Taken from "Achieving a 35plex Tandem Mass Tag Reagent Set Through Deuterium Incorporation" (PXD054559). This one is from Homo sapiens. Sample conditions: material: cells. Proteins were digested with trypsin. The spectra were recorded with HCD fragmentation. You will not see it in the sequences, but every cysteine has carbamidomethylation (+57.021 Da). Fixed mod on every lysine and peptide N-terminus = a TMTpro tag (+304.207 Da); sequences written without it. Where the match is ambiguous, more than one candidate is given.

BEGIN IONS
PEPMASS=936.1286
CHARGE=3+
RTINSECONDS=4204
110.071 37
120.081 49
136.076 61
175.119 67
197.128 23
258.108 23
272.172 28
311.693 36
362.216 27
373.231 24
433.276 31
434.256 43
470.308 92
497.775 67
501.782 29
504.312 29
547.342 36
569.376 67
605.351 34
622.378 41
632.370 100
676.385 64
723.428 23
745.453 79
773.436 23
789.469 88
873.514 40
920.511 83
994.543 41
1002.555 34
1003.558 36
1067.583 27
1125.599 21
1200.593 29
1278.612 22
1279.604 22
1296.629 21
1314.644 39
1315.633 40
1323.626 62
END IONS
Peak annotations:
  120.081 Imm-F
  175.119 y1
  258.108 int DAA
  272.172 y2
  311.693 y5^2
  362.216 y6^2
  434.256 b1
  497.775 y9^2
  547.342 b2
  605.351 y5-NH3
  622.378 y5
  676.385 b3
  723.428 y6
  789.469 b4
  920.511 b5
  994.543 y9
  1067.583 b6
  1278.612 y12-NH3
First choice: ELELMFGCQVEGDAAETPPRPR
Match probability: 90%
Calculated monoisotopic mass: 2805.3750 Da; Matched intensity: 46%; Backbone bonds with an ion: 11 of 21; From protein: Dual specificity mitogen-activated protein kinase kinase 1 (MAP2K1, Q02750); Residues: 270-291; Measured neutral mass: 2805.364 Da
Looks chimeric with: QAQLQELTYLNGGSENADVPVVR (3+), giving y4 470.308, b2 504.312, y5 569.376, b3 632.370, b4 745.453, b5 873.514, b6 1002.555